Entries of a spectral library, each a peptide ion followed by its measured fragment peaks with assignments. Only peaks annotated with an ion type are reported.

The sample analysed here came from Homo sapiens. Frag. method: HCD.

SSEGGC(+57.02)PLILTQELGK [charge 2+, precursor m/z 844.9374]
101.071/4 = immonium Q
102.055/11 = immonium E
129.102/7 = y(1)-18
133.043/9 = immonium C(cam)
147.077/6 = a(2)
147.113/4 = y(1)
157.061/9 = b(2)-18
175.072/10 = b(2)
183.150/7 = internal-PL-28
186.124/4 = y(2)-18
199.072/4 = internal-SE-18
204.135/14 = y(2)
211.145/10 = internal-PL
217.082/4 = internal-SE
227.175/4 = internal-LI
258.109/4 = internal-QE
275.081/7 = internal-GGC(+57.02)
286.104/13 = b(3)-18
304.114/5 = b(3)
317.219/10 = y(3)
324.228/9 = internal-PLI
343.125/4 = b(4)-18
359.156/4 = internal-TQE
361.136/4 = b(4)
400.147/8 = b(5)-18
404.123/5 = internal-EGGC(+57.02)
418.158/4 = b(5)
437.313/5 = internal-PLIL
446.261/10 = y(4)
472.240/7 = internal-LTQE
556.340/4 = y(10)^2+
560.177/5 = b(6)-18
574.319/10 = y(5)
578.188/6 = b(6)
666.420/4 = internal-PLILTQ
675.368/33 = y(6)
788.321/4 = b(8)
788.451/51 = y(7)
901.536/24 = y(8)
1014.616/7 = y(9)
1093.664/4 = y(10)-18
1094.656/4 = y(10)-17
1111.673/100 = y(10)
1271.702/7 = y(11)
1328.733/6 = y(12)
1385.748/10 = y(13)
1386.751/12 = y(13) isotope
Confidence: good, 90%

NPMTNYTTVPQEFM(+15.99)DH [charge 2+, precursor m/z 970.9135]
101.071/3 = immonium Q
104.053/7 = immonium M
110.071/5 = immonium H
136.076/5 = immonium Y
156.077/11 = y(1)
184.108/3 = a(2)
195.076/6 = b(2)-17
212.103/22 = b(2)
216.099/5 = internal-TN
229.101/3 = internal-PM
271.104/6 = y(2)
325.132/6 = b(3)-18
326.116/18 = b(3)-17
330.146/4 = internal-PMT
343.143/21 = b(3)
355.162/5 = internal-PQE
418.141/6 = y(3)
426.181/7 = b(4)-18
427.164/6 = b(4)-17
444.189/16 = b(4)
541.207/5 = b(5)-17
558.235/5 = b(5)
565.208/4 = y(4)
704.271/5 = b(6)-17
721.291/13 = b(6)
764.290/12 = internal-PQEFM(+15.99)D
855.364/49 = y(7)-64
905.379/5 = b(8)-18
906.370/5 = b(8)-17
919.360/100 = y(7)
1004.440/5 = b(9)-18
1018.440/11 = y(8)
1119.472/5 = y(9)
1120.473/5 = y(9) isotope
1220.519/7 = y(10)
1383.584/4 = y(11)
Confidence: firm, 99%

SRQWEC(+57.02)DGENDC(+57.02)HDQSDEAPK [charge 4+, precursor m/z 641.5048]
102.055/46 = immonium E
129.102/26 = y(1)-18
133.044/33 = immonium C(cam)
147.113/30 = y(1)
159.077/9 = internal-GE-28
159.091/23 = immonium W
187.071/16 = internal-GE
217.082/14 = internal-DE-28
226.153/7 = y(2)-18
227.114/7 = b(2)-17
244.093/7 = internal-EN
244.140/19 = b(2)
244.165/93 = y(2)
245.076/23 = internal-DE
276.064/19 = internal-C(+57.02)D
279.641/21 = b(4)^2+
315.201/23 = y(3)
344.165/28 = b(5)^2+
372.198/28 = b(3)
444.242/19 = y(4)
510.200/7 = b(8)^2+
513.727/8 = y(9)^2+
530.278/18 = a(4)
541.243/9 = b(4)-17
558.275/89 = b(4)
593.740/23 = y(10)^2+
626.222/7 = y(16)^3+
646.304/7 = y(6)
651.256/25 = y(11)^2+
659.327/8 = a(5)
687.320/100 = b(5)
699.763/9 = y(12)-17^2+
708.284/49 = y(12)^2+
763.786/10 = y(13)-18^2+
774.362/8 = y(7)
801.309/73 = y(14)^2+
847.353/8 = b(6)
849.818/20 = y(15)-18^2+
858.821/50 = y(15)^2+
889.386/10 = y(8)
929.825/6 = y(16)-18^2+
938.835/34 = y(16)^2+
962.371/10 = b(7)
1026.441/7 = y(9)
Confidence: firm, 99%